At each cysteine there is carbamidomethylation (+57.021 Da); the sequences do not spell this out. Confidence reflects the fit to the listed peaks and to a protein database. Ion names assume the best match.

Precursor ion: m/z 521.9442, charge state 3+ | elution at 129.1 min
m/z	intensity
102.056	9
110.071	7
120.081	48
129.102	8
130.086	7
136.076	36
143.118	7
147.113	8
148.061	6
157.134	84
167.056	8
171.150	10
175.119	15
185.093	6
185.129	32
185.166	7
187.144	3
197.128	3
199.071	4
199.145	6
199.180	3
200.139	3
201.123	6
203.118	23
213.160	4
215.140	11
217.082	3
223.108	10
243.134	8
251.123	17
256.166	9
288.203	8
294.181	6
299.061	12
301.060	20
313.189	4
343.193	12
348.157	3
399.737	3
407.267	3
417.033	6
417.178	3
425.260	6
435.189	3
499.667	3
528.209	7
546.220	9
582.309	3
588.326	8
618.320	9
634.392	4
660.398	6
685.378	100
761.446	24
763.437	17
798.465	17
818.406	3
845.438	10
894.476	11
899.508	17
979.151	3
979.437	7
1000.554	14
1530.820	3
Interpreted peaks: 175.119 y1; 288.203 y2; 425.260 y3; 588.326 y4; 685.378 y5; 343.193 y5++; 798.465 y6; 399.737 y6++; 899.508 y7; 1000.554 y8; 582.309 y9++; 185.129 b2; 157.134 a2; 187.144 internal TL-CO; 197.128 internal TL-H2O; 199.071 internal ES-H2O; 215.140 internal TL; 217.082 internal ES; 243.134 internal LE; 102.056 Imm-E; 110.071 Imm-H; 136.076 Imm-Y
Sequences that fit:
1. ALESYTTLPYHLR	0.99
Mods: none
Chemical formula: C72H110N18O21
Monoisotopic mass: 1562.8093 Da
Mass error: +0.9 ppm
Explained intensity: 52%
Protein's organism: Homo sapiens
Neutral mass: 1562.811 Da
Order taken from the database: A1-L2, E3-S4

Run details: Sampled organism(s): Homo sapiens. Sample details: method: Q Exactive, LC-MS/MS. Peptide fragmentation: HCD.